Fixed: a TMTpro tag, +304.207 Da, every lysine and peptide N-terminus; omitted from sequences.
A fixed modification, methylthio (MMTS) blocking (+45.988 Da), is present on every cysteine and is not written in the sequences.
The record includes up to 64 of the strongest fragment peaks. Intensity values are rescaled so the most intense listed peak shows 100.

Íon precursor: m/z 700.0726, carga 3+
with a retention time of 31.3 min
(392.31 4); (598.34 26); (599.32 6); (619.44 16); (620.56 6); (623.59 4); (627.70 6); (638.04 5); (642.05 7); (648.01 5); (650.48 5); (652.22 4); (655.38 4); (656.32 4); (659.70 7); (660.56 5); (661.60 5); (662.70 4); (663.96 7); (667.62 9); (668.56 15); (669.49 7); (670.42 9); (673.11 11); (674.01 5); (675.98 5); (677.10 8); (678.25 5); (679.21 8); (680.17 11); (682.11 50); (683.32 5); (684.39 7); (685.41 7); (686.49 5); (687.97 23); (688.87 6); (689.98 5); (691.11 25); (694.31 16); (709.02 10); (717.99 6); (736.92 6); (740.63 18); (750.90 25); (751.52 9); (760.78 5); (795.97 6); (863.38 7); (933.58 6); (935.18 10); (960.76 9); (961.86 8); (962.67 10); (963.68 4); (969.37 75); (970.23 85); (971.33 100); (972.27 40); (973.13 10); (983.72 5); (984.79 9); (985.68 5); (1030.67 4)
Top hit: SVQPQSHKPQPTR
Match confidence: fairly confident
Other candidates: nothing close
Mods: only the fixed ones
Precursor mass error: +0.9 ppm
Organism: Homo sapiens
Neutral mass: 2097.196 Da
Peak annotations: b1 at 392.31 | y5 at 598.34 | y5 iso1 at 599.32 | b3 at 619.44 | b3 iso1 at 620.56 | precursor-H2O^3 at 694.31 | y10^2 at 740.63 | b8^2 at 750.90 | b12^2 at 962.67 | y6 at 1030.67

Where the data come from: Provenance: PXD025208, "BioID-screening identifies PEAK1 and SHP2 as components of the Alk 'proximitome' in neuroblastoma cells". The origin of the sample is Homo sapiens. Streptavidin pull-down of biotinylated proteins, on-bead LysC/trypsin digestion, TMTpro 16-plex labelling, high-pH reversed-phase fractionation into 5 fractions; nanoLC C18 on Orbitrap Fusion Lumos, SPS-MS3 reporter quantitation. Sample conditions: strain: neuroblastoma cell line expressing inducible ALK-BirA*; material: cells; extract: streptavidin pull-down of biotinylated proteins. The proteins were cleaved with trypsin. The instrument was Orbitrap Fusion Lumos, and the fragmentation method was CID. Low-resolution MS/MS; allow 0.5 m/z on fragment masses.